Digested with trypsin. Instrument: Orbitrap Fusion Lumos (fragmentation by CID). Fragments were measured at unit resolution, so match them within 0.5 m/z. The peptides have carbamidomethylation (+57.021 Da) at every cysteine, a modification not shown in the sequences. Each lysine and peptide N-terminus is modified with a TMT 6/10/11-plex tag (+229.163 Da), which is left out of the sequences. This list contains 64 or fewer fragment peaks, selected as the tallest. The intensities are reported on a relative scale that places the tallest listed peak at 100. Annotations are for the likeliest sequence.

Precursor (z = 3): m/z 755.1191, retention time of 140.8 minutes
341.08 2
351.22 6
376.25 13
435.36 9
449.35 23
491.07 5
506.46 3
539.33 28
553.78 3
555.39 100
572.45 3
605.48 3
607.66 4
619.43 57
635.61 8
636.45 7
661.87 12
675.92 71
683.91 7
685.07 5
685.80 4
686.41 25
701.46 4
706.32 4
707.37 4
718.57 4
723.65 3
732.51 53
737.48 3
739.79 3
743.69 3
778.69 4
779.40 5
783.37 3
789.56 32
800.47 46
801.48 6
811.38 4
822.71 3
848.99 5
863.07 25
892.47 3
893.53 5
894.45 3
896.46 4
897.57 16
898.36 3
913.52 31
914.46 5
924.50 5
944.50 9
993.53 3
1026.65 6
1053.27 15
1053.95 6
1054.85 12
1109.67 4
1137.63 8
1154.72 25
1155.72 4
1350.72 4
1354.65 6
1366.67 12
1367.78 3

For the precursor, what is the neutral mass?
M = (m/z − 1.00728) × 3 = 2262.335 Da.

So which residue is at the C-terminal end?
Lysine (K).

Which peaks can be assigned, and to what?
y1 +K 376.25
y2 +Y 539.33
y3 +F 686.41
y4 +N 800.47
y5 +I 913.52
y6 +I 1026.65
y7 +Q 1154.72
y9 +PD 1366.67
y9++ 683.91
b2 +NK 701.46
b2++ 351.22
b4 +PV 897.57
b4++ 449.35
b6 +PD 1109.67
b6++ 555.39
b7++ +Q 619.43
b8 +I 1350.72
b8++ 675.92
b9++ +I 732.51
b10++ +N 789.56
b11++ +F 863.07
b12++ +Y 944.50
y4-NH3 783.37
y5-NH3 896.46
y7-NH3 1137.63
y4 M+1 801.48
y5 M+1 914.46
y7 M+1 1155.72
y9 M+1 1367.78

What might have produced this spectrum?
NKPVPDQIINFYK
Estimated confidence: high

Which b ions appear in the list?
b2, b4, b6, b7, b8, b9, b10, b11 and b12.

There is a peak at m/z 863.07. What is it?
Ion: b11++. m/z: 863.07. Corresponds to the first 11 residues (NKPVPDQIINF), charge 2+.

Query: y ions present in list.
y1, y2, y3, y4, y5, y6, y7 and y9.

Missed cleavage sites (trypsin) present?
Missed sites: 0.